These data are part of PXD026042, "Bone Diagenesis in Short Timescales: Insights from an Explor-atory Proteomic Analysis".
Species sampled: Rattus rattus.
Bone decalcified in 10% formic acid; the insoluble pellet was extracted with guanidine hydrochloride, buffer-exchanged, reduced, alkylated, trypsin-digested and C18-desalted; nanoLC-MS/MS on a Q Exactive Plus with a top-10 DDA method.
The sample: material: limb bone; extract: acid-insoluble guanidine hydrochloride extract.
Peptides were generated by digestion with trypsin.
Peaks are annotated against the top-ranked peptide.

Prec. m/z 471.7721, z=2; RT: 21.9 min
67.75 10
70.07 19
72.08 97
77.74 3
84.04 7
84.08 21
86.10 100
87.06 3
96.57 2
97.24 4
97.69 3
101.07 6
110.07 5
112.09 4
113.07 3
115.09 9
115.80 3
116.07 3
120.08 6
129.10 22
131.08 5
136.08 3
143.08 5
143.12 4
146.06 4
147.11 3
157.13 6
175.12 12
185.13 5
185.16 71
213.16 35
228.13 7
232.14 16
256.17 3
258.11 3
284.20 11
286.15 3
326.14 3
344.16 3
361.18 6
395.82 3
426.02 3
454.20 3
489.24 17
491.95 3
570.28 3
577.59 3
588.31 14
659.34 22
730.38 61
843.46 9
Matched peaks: 175.12 is y1 +R, 232.14 is y2 +G, 361.18 is y3 +E, 489.24 is y4 +Q, 588.31 is y5 +V, 659.34 is y6 +A, 730.38 is y7 +A, 843.46 is y8 +L, 213.16 is b2 +VL, 284.20 is b3 +A, 344.16 is y3-17, 286.15 is y5-17^2, 185.16 is a2, 115.09 is internal AA-28, 143.08 is internal AA, 157.13 is internal LA-28, 185.13 is internal LA, 228.13 is internal VQ, 256.17 is internal LAA, 72.08 is Imm-V, 84.04 is Imm-E-18, 86.10 is Imm-L/I, 101.07 is Imm-Q, 112.09 is Imm-R-17
Rank 1: VLAAVQEGR, 0.99
Modifications: none
Precursor mass error: +0.2 ppm
Backbone bonds with an ion: 8 of 8
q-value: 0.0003
Observed mass: 941.530 Da
Residues whose order the peaks leave open: none